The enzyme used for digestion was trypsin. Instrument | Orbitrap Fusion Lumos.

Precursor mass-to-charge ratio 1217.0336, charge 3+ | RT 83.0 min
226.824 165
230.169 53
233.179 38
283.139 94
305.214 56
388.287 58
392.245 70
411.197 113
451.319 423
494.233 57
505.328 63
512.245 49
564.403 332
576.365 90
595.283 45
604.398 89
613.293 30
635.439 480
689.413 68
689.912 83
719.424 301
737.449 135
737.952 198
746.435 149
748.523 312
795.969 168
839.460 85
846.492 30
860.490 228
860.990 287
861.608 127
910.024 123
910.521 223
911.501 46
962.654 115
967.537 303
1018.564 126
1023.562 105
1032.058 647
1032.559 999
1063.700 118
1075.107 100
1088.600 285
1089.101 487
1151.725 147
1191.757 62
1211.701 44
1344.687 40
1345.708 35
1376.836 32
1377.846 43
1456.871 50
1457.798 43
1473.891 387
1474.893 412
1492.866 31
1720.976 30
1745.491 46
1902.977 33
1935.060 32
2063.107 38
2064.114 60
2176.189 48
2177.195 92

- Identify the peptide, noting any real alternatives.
  [TMTpro]-SLVDK[TMTpro]PENVEVDEIPGQQTTLLALK[TMTpro], probability 99%

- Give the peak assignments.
  b13++ iso1	1032.559
b13++	1032.058
b14++ iso1	1089.101
y3+	635.439
y1+	451.319
y11+ iso1	1474.893
y11+	1473.891
y2+	564.403
y4+	748.523
b12++	967.537
b4+	719.424
b10++ iso1	860.990
b14++	1088.600
b10++	860.490
b11++ iso1	910.521
y11++ iso1	737.952
b9++	795.969
b8++	746.435
b5+	1151.725
y11++	737.449
y5+	861.608
b11++	910.024
y7+	1063.700
y6+	962.654
int. PGQQ	411.197
int. PGQ	283.139
b14+ iso1	2177.195
b5++	576.365
b3+	604.398
b7++ iso1	689.912
b1+	392.245
b7++	689.413
b2+	505.328
y8+	1191.757
b13+ iso1	2064.114
whole tag	305.214
y11-NH3+	1456.871
int. PGQQT	512.245
b14+	2176.189
y10+ iso1	1377.846
b13+	2063.107
y10+	1376.836
int. PGQQTT	613.293

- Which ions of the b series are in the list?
  b1, b2, b3, b4, b5, b7, b8, b9, b10, b11, b12, b13 and b14.

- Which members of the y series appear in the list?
  y1, y2, y3, y4, y5, y6, y7, y8, y10 and y11.

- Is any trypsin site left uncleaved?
  Zero.